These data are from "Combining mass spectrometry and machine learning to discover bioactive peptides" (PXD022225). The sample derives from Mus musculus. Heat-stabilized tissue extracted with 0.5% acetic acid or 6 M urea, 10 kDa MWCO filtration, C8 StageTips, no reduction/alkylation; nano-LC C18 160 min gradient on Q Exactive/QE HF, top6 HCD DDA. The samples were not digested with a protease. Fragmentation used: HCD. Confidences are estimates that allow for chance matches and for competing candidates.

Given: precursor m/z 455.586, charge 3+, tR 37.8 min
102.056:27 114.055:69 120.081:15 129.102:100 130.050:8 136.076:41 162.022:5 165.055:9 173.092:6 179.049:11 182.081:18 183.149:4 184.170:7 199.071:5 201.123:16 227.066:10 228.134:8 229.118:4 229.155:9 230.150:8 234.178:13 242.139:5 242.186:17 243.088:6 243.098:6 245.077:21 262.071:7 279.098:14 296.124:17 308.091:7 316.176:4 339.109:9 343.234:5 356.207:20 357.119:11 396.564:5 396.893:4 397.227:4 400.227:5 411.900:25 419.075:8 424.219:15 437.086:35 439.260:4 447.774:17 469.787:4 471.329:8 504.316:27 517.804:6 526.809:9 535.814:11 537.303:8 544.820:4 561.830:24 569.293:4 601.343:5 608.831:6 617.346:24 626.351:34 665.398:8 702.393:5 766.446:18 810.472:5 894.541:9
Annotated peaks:
  182.081 y1+ +Y
  296.124 y2+ +N
  424.219 y3+ +K
  537.303 y4+ +I
  665.398 y5+ +K
  766.446 y6+ +T
  894.541 y7+ +K
  447.774 y7++
  504.316 y8++ +I
  561.830 y9++ +D
  626.351 y10++ +E
  114.055 b1+ +[Acetyl]-A
  243.098 b2+ +E
  279.098 y2-NH3+
  439.260 y7-NH3++
  617.346 y10-H2O++
  201.123 int DI-CO
  227.066 int ED-H2O
  229.118 int DI
  230.150 int KT
  242.186 int IK
  245.077 int ED
  343.234 int IKT
  471.329 int IKTK
  102.056 imm(E)
  136.076 imm(Y)
Rank 1: [Acetyl]-AEDIKTKIKNY
Reliability: very strong, 99%
Close rivals: n/a
Monoisotopic mass: 1363.7347 Da
Share of listed intensity explained: 53%
Backbone bonds with an ion: 10 of 10
Protein: Cytochrome c oxidase subunit 6B1 (Cox6b1, P56391)
Location: 2-12